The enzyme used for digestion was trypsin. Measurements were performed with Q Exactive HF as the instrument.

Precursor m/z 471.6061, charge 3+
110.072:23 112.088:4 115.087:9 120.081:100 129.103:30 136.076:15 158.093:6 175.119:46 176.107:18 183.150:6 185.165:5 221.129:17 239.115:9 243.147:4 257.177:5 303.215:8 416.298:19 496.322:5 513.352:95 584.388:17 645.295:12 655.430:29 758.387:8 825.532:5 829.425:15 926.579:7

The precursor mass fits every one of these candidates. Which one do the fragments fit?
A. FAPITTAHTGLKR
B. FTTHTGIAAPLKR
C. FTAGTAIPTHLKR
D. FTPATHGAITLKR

The peptide is FTTHTGIAAPLKR (B).

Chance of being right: 0.99
Annotation: Imm-H 110.07; Imm-R-NH3 112.09; Imm-F 120.08; y1-NH3+ 158.09; y1+ 175.12; a2+ 221.13; TH internal 239.12; y4++ 257.18; y2+ 303.22; y3+ 416.30; y4-NH3+ 496.32; y4+ 513.35; y5+ 584.39; b6+ 645.30; y6+ 655.43; b7+ 758.39; y8+ 825.53; b8+ 829.43; y9+ 926.58